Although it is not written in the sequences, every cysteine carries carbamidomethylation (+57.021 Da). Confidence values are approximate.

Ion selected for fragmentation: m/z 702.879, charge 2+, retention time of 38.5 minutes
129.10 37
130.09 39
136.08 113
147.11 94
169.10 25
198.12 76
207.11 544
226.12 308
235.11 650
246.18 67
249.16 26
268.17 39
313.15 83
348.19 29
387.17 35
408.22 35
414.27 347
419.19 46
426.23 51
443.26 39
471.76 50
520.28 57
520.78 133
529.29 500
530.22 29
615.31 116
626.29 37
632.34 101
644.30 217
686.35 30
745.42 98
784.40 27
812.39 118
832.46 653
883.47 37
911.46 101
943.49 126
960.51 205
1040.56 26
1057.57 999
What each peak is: 147.11 is y1 +K, 246.18 is y2 +V, 414.27 is y4 +PA, 632.34 is y5 +W[+31.9898], 745.42 is y6 +L, 832.46 is y7 +S, 960.51 is y8 +Q, 1057.57 is y9 +P, 529.29 is y9++, 235.11 is b2 +AY, 348.19 is b3 +I, 129.10 is y1-H2O, 130.09 is y1-NH3, 615.31 is y5-NH3, 943.49 is y8-NH3, 471.76 is y8-H2O++, 520.28 is y9-H2O++, 520.78 is y9-NH3++, 207.11 is a2, 169.10 is internal-PA, 198.12 is internal-PQ-CO, 226.12 is internal-PQ, 268.17 is internal-PAV, 313.15 is internal-PQS, 387.17 is internal-W[+31.9898]PA, 419.19 is internal-SLW[+31.9898], 426.23 is internal-IPQS, 644.30 is internal-PQSLW[+31.9898], 136.08 is Y immonium
Leading candidate: AYIPQSLW[+31.9898]PAVK (prob. 0.90)
Modified residues: dioxidation on W8
Formula: C67H101N15O18
Matched intensity: 92%
Bond coverage: 9 of 11
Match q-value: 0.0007
Protein: L-glutamate gamma-semialdehyde dehydrogenase (Fjoh_1753, A5FJ30)
Position in protein: 333-344
Species: Flavobacterium johnsoniae

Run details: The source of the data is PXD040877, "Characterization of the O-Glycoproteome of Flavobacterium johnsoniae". The specimen is from Flavobacterium johnsoniae UW101. Experimental condition: strain: UW101; extract: SDS-PAGE gel bands, trypsin digest. Enzyme: trypsin. MS instrument: Orbitrap Fusion Lumos.